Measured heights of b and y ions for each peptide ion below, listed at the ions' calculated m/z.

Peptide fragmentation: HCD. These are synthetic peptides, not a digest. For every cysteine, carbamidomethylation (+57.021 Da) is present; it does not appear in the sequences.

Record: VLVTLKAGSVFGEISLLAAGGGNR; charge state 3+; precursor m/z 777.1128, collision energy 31
[175.119,0.14] (y1), [213.160,0.37] (b2), [289.162,0.03] (y2), [312.228,0.13] (b3), [346.183,0.07] (y3), [403.205,0.16] (y4),
[413.276,0.07] (b4), [460.226,0.73] (y5), [526.360,0.06] (b5), [531.263,0.61] (y6), [586.856,0.03] (b12++), [602.300,1.00] (y7),
[651.377,0.13] (b13++), [654.455,0.02] (b6), [707.919,0.04] (b14++), [715.385,0.62] (y8), [725.492,0.03] (b7), [751.435,0.09] (b15++),
[782.513,0.04] (b8), [828.469,0.18] (y9), [838.442,0.03] (y18++), [869.545,0.04] (b9), [902.489,0.02] (y19++), [915.501,0.39] (y10),
[968.614,0.10] (b10), [992.578,0.03] (b21++), [1009.555,0.03] (y21++), [1028.585,0.08] (y11), [1059.089,0.04] (y22++), [1115.682,0.04] (b11),
[1214.649,0.04] (y13), [1301.746,0.17] (b13), [1501.862,0.03] (b15)

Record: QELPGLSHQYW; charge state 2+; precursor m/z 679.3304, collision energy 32
[205.097,0.46] (y1), [258.108,0.97] (b2), [368.160,0.17] (y2), [371.193,0.46] (b3), [431.725,0.06] (b8++), [494.238,0.44] (y8++),
[496.219,0.05] (y3), [633.278,0.16] (y4), [720.310,0.13] (y5), [833.394,0.07] (y6), [862.442,0.03] (b8), [890.416,0.14] (y7),
[987.468,1.00] (y8), [1100.552,0.11] (y9)

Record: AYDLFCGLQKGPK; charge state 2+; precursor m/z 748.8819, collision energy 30
[147.113,0.04] (y1), [235.108,0.19] (b2), [244.166,0.09] (y2), [301.187,0.25] (y3), [350.135,1.00] (b3), [429.282,0.14] (y4),
[444.242,0.07] (y8++), [463.219,0.17] (b4), [517.776,0.17] (y9++), [557.341,0.09] (y5), [574.318,0.30] (y10++), [610.287,0.07] (b5),
[627.303,0.02] (b11++), [631.832,0.34] (y11++), [670.425,0.05] (y6), [713.363,0.12] (y12++), [727.446,0.43] (y7), [770.318,0.02] (b6),
[887.477,0.74] (y8), [940.423,0.03] (b8), [1034.545,0.70] (y9), [1068.482,0.02] (b9), [1147.629,0.13] (y10), [1253.598,0.04] (b11),
[1262.656,0.24] (y11)

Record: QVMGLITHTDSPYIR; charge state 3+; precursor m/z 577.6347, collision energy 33
[175.119,0.36] (y1), [228.134,0.30] (b2), [274.663,0.05] (y4++), [288.203,0.05] (y2), [318.179,0.01] (y5++), [359.175,0.03] (b3),
[440.739,0.01] (b8++), [451.266,0.05] (y3), [494.746,0.79] (y8++), [545.270,0.61] (y9++), [548.319,0.33] (y4), [601.812,0.42] (y10++),
[635.351,0.90] (y5), [658.354,0.18] (y11++), [686.865,1.00] (y12++), [750.378,0.54] (y6), [752.385,0.75] (y13++), [801.919,0.05] (y14++),
[851.426,0.93] (y7), [988.485,0.43] (y8), [1089.532,0.40] (y9), [1202.616,0.05] (y10)

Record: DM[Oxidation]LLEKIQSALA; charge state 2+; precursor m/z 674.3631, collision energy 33
[203.139,0.70] (y2), [263.070,1.00] (b2), [274.176,0.03] (y3), [361.208,0.04] (y4), [376.154,0.65] (b3), [430.233,0.02] (b7++),
[489.238,0.21] (b4), [494.263,0.08] (b8++), [537.779,0.12] (b9++), [573.297,0.04] (b10++), [602.351,0.01] (y6), [618.280,0.20] (b5),
[730.446,0.07] (y7), [746.375,0.05] (b6), [859.488,0.27] (y8), [972.572,0.11] (y9), [987.518,0.08] (b8), [1074.550,0.03] (b9),
[1085.656,0.08] (y10), [1145.587,0.14] (b10)

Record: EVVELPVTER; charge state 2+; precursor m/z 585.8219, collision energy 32
[175.119,0.07] (y1), [229.118,0.46] (b2), [301.169,0.08] (y5++), [304.162,0.01] (y2), [328.187,0.07] (b3), [357.711,0.03] (y6++),
[405.209,0.05] (y3), [457.229,0.07] (b4), [504.278,0.03] (y4), [601.330,1.00] (y5), [714.414,0.31] (y6), [843.457,0.40] (y7),
[942.525,0.39] (y8)

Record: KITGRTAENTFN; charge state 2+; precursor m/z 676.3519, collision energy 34
[133.061,0.80] (y1), [242.186,0.23] (b2), [280.129,0.70] (y2), [343.234,0.08] (b3), [381.177,0.05] (y3), [429.246,0.10] (b8++),
[486.267,0.45] (b9++), [536.791,1.00] (b10++), [556.357,0.08] (b5), [610.325,0.43] (b11++), [657.404,0.05] (b6), [728.441,0.12] (b7),
[857.484,0.38] (b8), [971.527,0.45] (b9), [1009.470,0.15] (y9), [1072.575,0.43] (b10), [1110.517,0.90] (y10), [1219.643,0.12] (b11),
[1223.601,0.25] (y11)